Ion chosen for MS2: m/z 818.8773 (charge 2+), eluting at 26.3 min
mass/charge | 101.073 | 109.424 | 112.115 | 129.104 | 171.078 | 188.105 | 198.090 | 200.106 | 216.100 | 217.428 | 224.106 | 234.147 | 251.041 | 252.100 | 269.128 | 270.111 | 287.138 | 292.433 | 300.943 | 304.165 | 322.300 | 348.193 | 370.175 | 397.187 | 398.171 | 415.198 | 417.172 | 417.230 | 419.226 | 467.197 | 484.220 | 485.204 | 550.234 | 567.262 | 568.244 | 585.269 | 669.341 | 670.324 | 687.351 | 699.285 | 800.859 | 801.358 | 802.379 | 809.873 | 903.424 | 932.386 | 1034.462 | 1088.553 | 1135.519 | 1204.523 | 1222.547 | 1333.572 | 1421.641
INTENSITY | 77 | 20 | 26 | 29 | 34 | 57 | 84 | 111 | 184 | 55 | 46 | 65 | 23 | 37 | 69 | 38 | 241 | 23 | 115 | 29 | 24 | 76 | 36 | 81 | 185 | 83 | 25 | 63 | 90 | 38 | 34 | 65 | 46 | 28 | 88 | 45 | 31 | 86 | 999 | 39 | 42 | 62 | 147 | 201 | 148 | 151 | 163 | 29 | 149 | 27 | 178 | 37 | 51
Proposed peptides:
  QSAQSTMTDPGNANSK - 0.99
Calculated monoisotopic mass: 1635.7159 Da; Precursor mass error: +14.8 ppm; Residues the ladder does not order: Q1-S2, P10-N12, S15-K16
Fragment matches:
101.073,a1
129.104,y1-H2O
188.105,a2
198.090,b2-H2O
200.106,internal-AQ
216.100,b2
234.147,y2
269.128,b3-H2O
270.111,b3-NH3
287.138,b3
348.193,y3
397.187,b4-H2O
398.171,b4-NH3
415.198,b4
419.226,y4
484.220,b5-H2O
485.204,b5-NH3
585.269,b6-H2O
669.341,y7-H2O
670.324,y7-NH3
687.351,y7
802.379,y8
809.873,p-H2O(2+)
903.424,y9
932.386,b9-H2O
1034.462,y10
1135.519,y11
1204.523,y12-H2O
1222.547,y12
1333.572,y13-NH3
1421.641,y14

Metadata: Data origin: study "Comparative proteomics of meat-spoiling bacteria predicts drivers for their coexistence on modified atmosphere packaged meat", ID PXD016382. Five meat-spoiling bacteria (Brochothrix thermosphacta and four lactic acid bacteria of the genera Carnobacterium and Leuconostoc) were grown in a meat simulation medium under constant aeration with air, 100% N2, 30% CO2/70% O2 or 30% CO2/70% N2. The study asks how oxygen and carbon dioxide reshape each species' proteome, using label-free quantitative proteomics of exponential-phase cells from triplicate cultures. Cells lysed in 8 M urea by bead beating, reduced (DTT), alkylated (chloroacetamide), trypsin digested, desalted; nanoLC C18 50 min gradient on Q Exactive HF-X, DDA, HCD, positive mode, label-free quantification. Sample details: material: bacterial cells; medium: meat simulation medium; time: exponential growth phase. The digestion used trypsin. The instrument in this experiment was Q Exactive HF-X; ions were fragmented by HCD.